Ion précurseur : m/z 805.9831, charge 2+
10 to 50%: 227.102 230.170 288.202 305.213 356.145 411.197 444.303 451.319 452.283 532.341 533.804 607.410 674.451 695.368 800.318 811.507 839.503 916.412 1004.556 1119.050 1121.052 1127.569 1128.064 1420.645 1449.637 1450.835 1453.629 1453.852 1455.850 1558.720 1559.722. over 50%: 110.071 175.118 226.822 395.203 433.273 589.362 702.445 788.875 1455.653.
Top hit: [+304.2071]-LEESLQGVK[+304.2071]
Confidence: highly likely
Molecular formula: C59[13C]14H125N13[15N]4O22 | Bond coverage: 2 of 8 | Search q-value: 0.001 | Protein match: Uncharacterized protein (Bd1883, Q6MLX0) | Location: 39-47 | Observed mass: 1609.952 Da
Annotated peaks: 305.213 [cleaved tag] | 451.319 [y1] | 607.410 [y3] | 1004.556 [b6]
Likely also present: [+304.2071]-QVGLHPEEYSFYTDLRR, 3+, precursor 805.42. Ions: 175.118 [y1] | 444.303 [y3] | 532.341 [b2] | 589.362 [b3] | 702.445 [b4] | 839.503 [b5]

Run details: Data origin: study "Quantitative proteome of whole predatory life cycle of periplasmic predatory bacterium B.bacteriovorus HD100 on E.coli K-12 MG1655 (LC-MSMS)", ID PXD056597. The sample under study is from Bdellovibrio bacteriovorus HD100. Experimental condition: strain: HD100 and K-12 MG1655; material: cell pellet; genotype: wild type; medium: Ca/HEPES buffer. Digested with trypsin. Spectrometer: Orbitrap Fusion Lumos.